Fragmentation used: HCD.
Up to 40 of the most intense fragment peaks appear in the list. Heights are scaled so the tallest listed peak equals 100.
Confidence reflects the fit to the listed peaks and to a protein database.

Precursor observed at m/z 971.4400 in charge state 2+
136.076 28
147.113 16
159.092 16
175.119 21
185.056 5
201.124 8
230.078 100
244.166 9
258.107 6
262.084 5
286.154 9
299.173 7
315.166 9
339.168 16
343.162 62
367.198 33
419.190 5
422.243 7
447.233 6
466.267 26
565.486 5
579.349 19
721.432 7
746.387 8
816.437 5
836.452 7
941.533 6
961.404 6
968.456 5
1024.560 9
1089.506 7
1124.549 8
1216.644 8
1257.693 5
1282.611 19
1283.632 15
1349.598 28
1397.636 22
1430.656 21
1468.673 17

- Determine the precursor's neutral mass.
  Evaluating 2 × (m/z − 1.00728) gives 1940.865 Da.

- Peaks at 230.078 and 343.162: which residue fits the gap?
  Here the gap is 113.084, a match for leucine or isoleucine (L/I) with its residue mass of 113.084.

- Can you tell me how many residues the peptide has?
  Residue count: 18.

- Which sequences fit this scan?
  1. DNLMADGTC[+57.0215]QDAAIVGYK	0.99

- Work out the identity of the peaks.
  [(136.08, "immonium Y"), (147.11, "y1"), (230.08, "b2"), (258.11, "int(DAA)"), (262.08, "int(TC[+57.0215])"), (315.17, "a3"), (343.16, "b3"), (367.20, "y3"), (466.27, "y4"), (579.35, "y5"), (721.43, "y7"), (836.45, "y8"), (1124.55, "y10"), (1282.61, "y12"), (1397.64, "y13"), (1468.67, "y14")]